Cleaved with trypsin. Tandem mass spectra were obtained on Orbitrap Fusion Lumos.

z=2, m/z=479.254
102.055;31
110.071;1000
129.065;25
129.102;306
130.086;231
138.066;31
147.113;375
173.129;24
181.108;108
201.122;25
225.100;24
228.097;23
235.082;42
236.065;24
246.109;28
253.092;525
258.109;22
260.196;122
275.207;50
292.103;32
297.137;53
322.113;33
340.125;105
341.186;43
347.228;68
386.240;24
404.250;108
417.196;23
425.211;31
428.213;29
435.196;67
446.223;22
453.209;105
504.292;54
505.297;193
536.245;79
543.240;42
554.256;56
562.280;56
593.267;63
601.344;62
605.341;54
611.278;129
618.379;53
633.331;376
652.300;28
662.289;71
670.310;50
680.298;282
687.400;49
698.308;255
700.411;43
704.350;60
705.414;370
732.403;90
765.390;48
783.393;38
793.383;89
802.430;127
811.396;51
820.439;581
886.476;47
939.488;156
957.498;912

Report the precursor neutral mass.
Multiplying (m/z − 1.00728) by 2 gives a neutral mass of 956.493 Da.

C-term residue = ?
Lysine, i.e. K.

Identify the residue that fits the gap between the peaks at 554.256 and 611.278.
Gap: 57.022 | Match: glycine (G) | Residue mass: 57.021

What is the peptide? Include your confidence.
HDSITGSLK
Match probability: 99%

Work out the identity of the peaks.
147.11 y1, 260.20 y2, 347.23 y3, 404.25 y4, 505.30 y5, 618.38 y6, 705.41 y7, 820.44 y8, 253.09 b2, 340.13 b3, 453.21 b4, 554.26 b5, 611.28 b6, 698.31 b7, 811.40 b8, 129.10 y1-H2O, 130.09 y1-NH3, 386.24 y4-H2O, 687.40 y7-H2O, 802.43 y8-H2O, 235.08 b2-H2O, 322.11 b3-H2O, 435.20 b4-H2O, 536.25 b5-H2O, 593.27 b6-H2O, 297.14 b6-H2O²⁺, 680.30 b7-H2O, 793.38 b8-H2O, 225.10 a2, 425.21 a4, 670.31 a7, 783.39 a8, 957.50 parent, 173.13 SI-CO internal, 201.12 SI internal, 228.10 TGS-H2O internal, 246.11 TGS internal, 417.20 DSIT internal, 110.07 Imm-H

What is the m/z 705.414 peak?
The annotation at m/z 705.414 is y7, which stands for the last 7 residues (SITGSLK), charge 1+.

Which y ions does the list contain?
y1, y2, y3, y4, y5, y6, y7 and y8.

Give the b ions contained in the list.
b2, b3, b4, b5, b6, b7 and b8.

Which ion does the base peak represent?
m/z 110.071 is Imm-H: the immonium ion of histidine.